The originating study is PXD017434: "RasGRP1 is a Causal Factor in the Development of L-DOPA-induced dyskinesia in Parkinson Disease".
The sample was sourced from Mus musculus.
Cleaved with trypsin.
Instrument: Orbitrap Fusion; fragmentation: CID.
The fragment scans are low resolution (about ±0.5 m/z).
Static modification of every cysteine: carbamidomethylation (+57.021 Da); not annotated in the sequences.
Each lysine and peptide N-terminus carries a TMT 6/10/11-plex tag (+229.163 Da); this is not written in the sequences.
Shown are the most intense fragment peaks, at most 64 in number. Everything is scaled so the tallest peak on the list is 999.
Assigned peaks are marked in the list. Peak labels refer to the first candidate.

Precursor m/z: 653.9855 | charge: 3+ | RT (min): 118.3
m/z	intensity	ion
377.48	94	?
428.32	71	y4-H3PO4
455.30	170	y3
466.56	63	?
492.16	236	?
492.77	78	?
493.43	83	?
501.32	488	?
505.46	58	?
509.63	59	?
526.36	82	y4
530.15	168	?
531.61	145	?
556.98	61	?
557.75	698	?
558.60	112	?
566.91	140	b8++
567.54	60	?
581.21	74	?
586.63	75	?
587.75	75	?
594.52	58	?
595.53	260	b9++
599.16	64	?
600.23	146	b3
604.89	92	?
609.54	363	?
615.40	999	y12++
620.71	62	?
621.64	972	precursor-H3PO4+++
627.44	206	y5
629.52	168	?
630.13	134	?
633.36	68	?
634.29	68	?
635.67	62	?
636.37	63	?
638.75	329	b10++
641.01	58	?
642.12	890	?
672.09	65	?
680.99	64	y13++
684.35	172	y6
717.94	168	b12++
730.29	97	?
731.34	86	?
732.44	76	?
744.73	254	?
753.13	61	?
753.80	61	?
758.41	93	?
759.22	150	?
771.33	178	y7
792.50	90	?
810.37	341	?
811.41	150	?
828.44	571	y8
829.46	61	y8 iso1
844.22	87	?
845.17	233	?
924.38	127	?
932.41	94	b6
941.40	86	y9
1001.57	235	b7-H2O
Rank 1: EQLMNSSLGSGTAS(+79.97)LR
Chance of being right: 95%
Elemental formula: C74[13C]4H136N22[15N]O31PS
Precursor error: +0.6 ppm
Matched intensity: 43%
Source protein: Disks large homolog 4 (Dlg4, Q62108)
Organism: Mus musculus
Measured neutral mass: 1958.935 Da
Order not fixed by the main ion series: E1-L3, N5-S6, S14-R16